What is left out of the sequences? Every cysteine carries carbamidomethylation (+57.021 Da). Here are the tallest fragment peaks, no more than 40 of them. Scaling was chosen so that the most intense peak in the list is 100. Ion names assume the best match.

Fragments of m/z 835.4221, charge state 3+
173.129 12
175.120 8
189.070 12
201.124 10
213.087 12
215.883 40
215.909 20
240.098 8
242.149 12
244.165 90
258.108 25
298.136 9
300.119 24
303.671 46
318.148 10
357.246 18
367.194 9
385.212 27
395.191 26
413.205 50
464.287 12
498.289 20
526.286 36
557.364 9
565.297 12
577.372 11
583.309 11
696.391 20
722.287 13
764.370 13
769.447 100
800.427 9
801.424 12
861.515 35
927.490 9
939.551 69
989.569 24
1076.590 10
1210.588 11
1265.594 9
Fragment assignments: 244.165 is y_2 +PK, 357.246 is y_3 +I, 557.364 is y_5 +SI, 769.447 is y_7 +PD, 939.551 is y_9 +GL, 189.070 is b_2 +GM, 722.287 is b_7, 300.119 is int(PDS), 318.148 is int(LGM[Oxidation]), 413.205 is int(LPDS), 526.286 is int(PDSII)
Assignment: GMESLGM[Oxidation]ICSLQELGLPDSIIPK (0.75); or GM[Oxidation]ESLGMICSLQELGLPDSIIPK (0.10)
Same sequence; the site is what is uncertain.
Protein match: Phenylalanine--tRNA ligase beta subunit (pheT, Q8CWX2)
Protein's organism: Streptococcus mutans
Measured neutral mass: 2503.244 Da

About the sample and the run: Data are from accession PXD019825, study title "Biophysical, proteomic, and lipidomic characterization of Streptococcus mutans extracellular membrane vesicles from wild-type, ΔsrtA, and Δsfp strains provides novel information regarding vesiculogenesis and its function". This one is from Streptococcus mutans serotype C. Sample details: material: cytoplasmic membrane; medium: Terleckyj defined medium; genotype: wild type. Digest: trypsin. MS instrument: Q Exactive HF.